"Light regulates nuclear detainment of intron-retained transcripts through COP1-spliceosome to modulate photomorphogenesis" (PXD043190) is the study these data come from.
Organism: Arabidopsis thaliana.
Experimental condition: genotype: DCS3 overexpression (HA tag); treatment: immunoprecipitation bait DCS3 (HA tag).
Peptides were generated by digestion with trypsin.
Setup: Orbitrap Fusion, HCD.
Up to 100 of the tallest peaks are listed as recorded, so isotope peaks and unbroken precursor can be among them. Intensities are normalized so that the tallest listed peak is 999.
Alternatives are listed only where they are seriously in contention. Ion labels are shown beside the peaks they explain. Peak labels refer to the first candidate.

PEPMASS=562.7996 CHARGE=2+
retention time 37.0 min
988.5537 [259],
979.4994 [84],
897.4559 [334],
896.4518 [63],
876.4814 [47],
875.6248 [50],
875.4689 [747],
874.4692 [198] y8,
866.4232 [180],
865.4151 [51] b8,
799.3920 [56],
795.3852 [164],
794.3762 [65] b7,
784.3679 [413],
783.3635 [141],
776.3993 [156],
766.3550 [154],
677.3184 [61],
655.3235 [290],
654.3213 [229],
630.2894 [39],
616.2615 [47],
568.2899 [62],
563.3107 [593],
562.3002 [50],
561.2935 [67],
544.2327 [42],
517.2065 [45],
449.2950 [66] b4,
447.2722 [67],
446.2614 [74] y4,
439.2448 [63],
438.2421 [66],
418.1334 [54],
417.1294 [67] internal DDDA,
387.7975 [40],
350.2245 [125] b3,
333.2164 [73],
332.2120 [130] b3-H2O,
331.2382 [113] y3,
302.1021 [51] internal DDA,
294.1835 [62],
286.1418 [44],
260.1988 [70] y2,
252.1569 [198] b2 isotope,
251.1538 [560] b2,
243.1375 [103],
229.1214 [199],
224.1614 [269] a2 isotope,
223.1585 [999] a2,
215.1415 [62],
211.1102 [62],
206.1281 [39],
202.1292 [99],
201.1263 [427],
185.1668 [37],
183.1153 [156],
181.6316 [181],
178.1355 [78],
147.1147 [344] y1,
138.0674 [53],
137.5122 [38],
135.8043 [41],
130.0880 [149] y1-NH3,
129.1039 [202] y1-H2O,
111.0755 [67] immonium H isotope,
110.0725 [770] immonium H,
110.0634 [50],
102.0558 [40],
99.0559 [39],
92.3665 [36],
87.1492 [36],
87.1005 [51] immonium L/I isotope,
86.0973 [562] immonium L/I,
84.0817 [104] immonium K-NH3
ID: HIVVDDDALK
Conf.: 0.99
Next best: n/a
Mods: none
Chemical formula: C49H81N13O17
Explained intensity: 44%
Order taken from the database: H1-I2
Probable second peptide in the scan: EVIESEGSFK, charge 2, m/z 562.78; its peaks: 229.12 = b2, 294.18 = y2, 438.24 = y4, 654.32 = y6, 783.36 = y7, 896.45 = y8